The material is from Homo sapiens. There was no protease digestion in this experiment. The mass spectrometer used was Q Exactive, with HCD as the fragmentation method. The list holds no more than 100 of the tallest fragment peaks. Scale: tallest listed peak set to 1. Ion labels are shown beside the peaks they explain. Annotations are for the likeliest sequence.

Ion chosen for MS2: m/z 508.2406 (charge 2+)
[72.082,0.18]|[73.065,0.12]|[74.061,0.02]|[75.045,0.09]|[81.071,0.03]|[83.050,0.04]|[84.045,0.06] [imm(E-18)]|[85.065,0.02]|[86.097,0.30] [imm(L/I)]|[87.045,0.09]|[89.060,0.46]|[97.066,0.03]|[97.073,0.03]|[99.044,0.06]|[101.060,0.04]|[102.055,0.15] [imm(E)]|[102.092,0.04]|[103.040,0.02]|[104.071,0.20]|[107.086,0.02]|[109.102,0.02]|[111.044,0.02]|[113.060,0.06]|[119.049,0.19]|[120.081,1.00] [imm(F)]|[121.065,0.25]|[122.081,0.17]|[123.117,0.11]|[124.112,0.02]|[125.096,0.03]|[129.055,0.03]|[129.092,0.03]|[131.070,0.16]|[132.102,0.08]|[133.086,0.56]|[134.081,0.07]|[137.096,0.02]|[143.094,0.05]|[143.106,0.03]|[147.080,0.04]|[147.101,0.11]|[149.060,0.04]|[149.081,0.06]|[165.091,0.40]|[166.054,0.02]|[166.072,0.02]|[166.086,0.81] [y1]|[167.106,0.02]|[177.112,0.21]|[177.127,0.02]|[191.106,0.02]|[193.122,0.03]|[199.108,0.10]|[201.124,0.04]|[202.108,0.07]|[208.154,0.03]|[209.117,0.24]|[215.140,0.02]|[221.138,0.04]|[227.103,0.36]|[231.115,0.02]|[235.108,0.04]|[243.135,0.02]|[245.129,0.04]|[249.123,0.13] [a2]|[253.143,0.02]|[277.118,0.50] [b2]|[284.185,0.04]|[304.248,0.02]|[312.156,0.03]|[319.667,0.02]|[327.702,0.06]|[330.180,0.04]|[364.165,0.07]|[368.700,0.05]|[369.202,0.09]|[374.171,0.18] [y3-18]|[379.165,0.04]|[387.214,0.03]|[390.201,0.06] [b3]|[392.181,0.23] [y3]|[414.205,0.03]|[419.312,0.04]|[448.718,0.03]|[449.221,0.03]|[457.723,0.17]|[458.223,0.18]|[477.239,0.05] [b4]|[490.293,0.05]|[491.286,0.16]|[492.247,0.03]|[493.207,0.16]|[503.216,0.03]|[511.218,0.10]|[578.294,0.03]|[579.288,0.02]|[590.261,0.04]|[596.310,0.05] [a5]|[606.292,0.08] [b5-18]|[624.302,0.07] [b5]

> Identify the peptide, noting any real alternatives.
FEISFPEF [0.99]

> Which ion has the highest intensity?
m/z: 120.081 | Ion: imm(F) | Description: the immonium ion of phenylalanine

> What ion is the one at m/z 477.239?
That peak, m/z 477.239, is b4: the first 4 residues (FEIS), charge 1+.